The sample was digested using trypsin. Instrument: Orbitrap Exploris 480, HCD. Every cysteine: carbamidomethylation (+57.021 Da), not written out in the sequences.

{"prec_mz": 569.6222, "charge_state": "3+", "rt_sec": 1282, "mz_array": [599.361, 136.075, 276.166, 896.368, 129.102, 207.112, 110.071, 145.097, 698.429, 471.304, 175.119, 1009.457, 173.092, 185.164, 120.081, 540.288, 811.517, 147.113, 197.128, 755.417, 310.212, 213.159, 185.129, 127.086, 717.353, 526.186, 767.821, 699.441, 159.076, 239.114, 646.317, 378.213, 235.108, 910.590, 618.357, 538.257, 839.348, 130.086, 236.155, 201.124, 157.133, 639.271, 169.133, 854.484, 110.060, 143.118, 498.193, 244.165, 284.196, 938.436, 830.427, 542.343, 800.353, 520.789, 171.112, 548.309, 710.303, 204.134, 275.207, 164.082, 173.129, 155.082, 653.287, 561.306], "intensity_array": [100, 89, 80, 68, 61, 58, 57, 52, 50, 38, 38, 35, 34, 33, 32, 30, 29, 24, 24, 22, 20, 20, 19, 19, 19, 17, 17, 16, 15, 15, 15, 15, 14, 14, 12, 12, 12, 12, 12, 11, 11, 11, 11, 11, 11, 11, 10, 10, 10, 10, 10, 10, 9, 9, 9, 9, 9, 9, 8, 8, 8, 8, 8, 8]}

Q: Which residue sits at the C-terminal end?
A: Arginine, written R.

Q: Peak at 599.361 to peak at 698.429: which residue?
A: Taking the difference yields 99.068, in agreement with valine (V), residue mass 99.068.

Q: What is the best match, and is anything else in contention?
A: AYM[Oxidation]DNGEVLVGAPAKR (99%)

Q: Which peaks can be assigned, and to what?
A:
* 136.075 = imm(Y)
* 175.119 = y1
* 207.112 = a2
* 235.108 = b2
* 236.155 = y4²⁺
* 471.304 = y4
* 542.343 = y5
* 599.361 = y6
* 698.429 = y7
* 811.517 = y8
* 910.590 = y9